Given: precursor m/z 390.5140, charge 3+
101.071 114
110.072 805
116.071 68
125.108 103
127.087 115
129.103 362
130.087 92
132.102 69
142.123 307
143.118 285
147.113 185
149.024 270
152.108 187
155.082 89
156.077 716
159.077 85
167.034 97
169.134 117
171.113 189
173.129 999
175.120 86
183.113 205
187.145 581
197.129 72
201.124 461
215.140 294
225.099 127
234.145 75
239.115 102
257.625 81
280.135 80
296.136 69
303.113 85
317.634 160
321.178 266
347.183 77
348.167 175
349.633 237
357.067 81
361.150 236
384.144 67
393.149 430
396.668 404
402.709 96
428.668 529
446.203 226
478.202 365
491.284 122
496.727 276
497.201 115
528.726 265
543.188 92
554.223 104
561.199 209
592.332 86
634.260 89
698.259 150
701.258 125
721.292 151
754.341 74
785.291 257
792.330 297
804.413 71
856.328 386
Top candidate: LTVASHEEM(+15.99)H (very high, 99%)
Modified residues: oxidation on M9
Calculated monoisotopic mass: 1168.5183 Da
Matched intensity: 73%
Backbone bonds with an ion: 8 of 9
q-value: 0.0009
Specificity: one end was not made by the enzyme
Residues the ladder does not order: none
Annotated peaks:
101.071 114 none
110.072 805 Imm-H
116.071 68 none
125.108 103 none
127.087 115 none
129.103 362 none
130.087 92 none
132.102 69 none
142.123 307 none
143.118 285 internal-VA-CO
147.113 185 none
149.024 270 none
152.108 187 none
155.082 89 none
156.077 716 y1
159.077 85 internal-AS
167.034 97 none
169.134 117 none
171.113 189 internal-VA
173.129 999 internal-TV-CO
175.120 86 none
183.113 205 internal-TV-H2O
187.145 581 a2
197.129 72 b2-H2O
201.124 461 internal-TV
215.140 294 b2
225.099 127 internal-SH
234.145 75 none
239.115 102 y2-CH4SO
257.625 81 none
280.135 80 none
296.136 69 internal-ASH
303.113 85 y2
317.634 160 y5-CH4SO++
321.178 266 none
347.183 77 none
348.167 175 none
349.633 237 y5++
357.067 81 none
361.150 236 y6-CH4SO++
384.144 67 y6-H2O++
393.149 430 y6++
396.668 404 y7-CH4SO++
402.709 96 none
428.668 529 y7++
446.203 226 y8-CH4SO++
478.202 365 y8++
491.284 122 none
496.727 276 y9-CH4SO++
497.201 115 y4-CH4SO
528.726 265 y9++
543.188 92 y4-H2O
554.223 104 none
561.199 209 y4
592.332 86 none
634.260 89 y5-CH4SO
698.259 150 y5
701.258 125 none
721.292 151 y6-CH4SO
754.341 74 none
785.291 257 y6
792.330 297 y7-CH4SO
804.413 71 none
856.328 386 y7

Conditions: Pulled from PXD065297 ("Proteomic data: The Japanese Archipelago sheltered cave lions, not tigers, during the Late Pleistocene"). Large felid subfossils from the Japanese Archipelago, long assumed to be tigers, were examined by ancient DNA, palaeoproteomics and radiocarbon dating to resolve their identity. Palaeoproteomics checked ancient bone peptides for lion- or tiger-diagnostic variants, using reference proteomes generated from bones of a modern museum lion and tiger; these runs are the modern reference specimens. Modern bone powder (20 mg) incubated in 50 mM ammonium bicarbonate at 65 °C, BCA-quantified, 20 µg digested overnight with trypsin, C18 StageTip cleanup; nanoLC C18 15 cm column, 77-min gradient, Orbitrap DDA. Conditions of this sample: organism: Panthera tigris; material: bone; setting: modern museum specimen; extract: ammonium bicarbonate extraction, trypsin digestion. The protein sample was treated with trypsin for digestion. Spectra were recorded on Orbitrap Exploris 480 using HCD fragmentation.